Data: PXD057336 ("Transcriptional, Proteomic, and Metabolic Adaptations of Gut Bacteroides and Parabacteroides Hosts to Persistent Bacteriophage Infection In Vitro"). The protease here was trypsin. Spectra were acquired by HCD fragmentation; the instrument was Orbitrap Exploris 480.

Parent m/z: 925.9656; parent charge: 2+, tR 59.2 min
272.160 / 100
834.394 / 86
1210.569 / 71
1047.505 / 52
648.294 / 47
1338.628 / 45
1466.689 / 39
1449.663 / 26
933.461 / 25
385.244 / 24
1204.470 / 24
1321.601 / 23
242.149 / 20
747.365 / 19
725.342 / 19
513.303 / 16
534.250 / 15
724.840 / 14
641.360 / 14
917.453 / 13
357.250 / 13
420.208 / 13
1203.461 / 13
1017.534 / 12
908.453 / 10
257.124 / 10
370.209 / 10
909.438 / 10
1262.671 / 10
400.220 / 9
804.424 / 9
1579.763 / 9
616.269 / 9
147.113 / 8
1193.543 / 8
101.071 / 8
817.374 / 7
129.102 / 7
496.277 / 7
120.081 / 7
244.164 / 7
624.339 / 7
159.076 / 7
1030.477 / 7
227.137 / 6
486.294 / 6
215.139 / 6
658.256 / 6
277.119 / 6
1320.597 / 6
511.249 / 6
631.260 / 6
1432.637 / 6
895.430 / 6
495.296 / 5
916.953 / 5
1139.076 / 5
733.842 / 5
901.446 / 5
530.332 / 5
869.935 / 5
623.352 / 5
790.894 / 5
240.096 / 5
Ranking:
1. TGIIQQYNVSVNNGSEK [99%]
Formula: C78H127N23O29; Calculated mass: 1849.9170 Da; Share of listed intensity explained: 84%; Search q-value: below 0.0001; Order not shown by the fragments: T1-G2, G14-E16
Fragment ions:
imm(Q) 101.071
y1-18 129.102
y1 147.113
b2 159.076
int IQ 242.149
a3 244.164
int QQ 257.124
b3 272.160
a4 357.250
int IQQ 370.209
b4 385.244
int NVSV 400.220
y4 420.208
b5-18 495.296
b5-17 496.277
b5 513.303
y5 534.250
b6-18 623.352
b6-17 624.339
b6 641.360
y6 648.294
y13-18(2+) 724.840
y13-18(2+) M+1 725.342
y13(2+) 733.842
y7 747.365
b7 804.424
y8-17 817.374
y8 834.394
b8-17 901.446
prec-18(2+) 916.953
prec-17(2+) 917.453
y9 933.461
b9 1017.534
y10-17 1030.477
y10 1047.505
y11-17 1193.543
y11 1210.569
y12-17 1321.601
y12 1338.628
y13-17 1449.663
y13 1466.689
y14 1579.763